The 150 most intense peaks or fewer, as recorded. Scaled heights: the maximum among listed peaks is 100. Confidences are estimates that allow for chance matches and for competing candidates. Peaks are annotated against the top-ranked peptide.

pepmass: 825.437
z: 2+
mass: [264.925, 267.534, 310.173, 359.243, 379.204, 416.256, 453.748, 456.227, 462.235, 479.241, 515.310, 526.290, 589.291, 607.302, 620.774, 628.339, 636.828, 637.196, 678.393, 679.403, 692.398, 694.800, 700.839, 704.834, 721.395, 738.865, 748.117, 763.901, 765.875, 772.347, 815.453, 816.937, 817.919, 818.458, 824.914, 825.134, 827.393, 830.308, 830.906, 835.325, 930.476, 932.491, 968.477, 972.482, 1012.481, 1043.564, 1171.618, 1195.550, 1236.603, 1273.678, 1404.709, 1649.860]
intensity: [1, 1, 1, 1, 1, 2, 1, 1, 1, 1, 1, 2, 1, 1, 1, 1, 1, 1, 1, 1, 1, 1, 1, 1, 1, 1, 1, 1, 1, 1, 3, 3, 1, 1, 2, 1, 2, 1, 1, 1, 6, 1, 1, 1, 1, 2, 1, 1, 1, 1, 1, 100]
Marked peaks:
mz,ion
359.24,y3+
416.26,y4+
479.24,b3+
589.29,b4-H2O+
607.30,b4+
636.83,y11++
678.39,y6+
815.45,y7+
816.94,precursor-NH3++
930.48,y8+
972.48,b7+
1043.56,y9+
1171.62,y10+
1404.71,b11+
1649.86,precursor+
Best candidate: YK(hib)TQIDHYVGIAR (0.40)

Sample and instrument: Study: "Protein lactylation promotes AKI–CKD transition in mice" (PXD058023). The sample was taken from Mus musculus. Conditions of this sample: material: kidney. Digestion enzyme: trypsin. MS instrument: timsTOF Pro. The software merged each recognised isotope cluster into one peak at charge 1.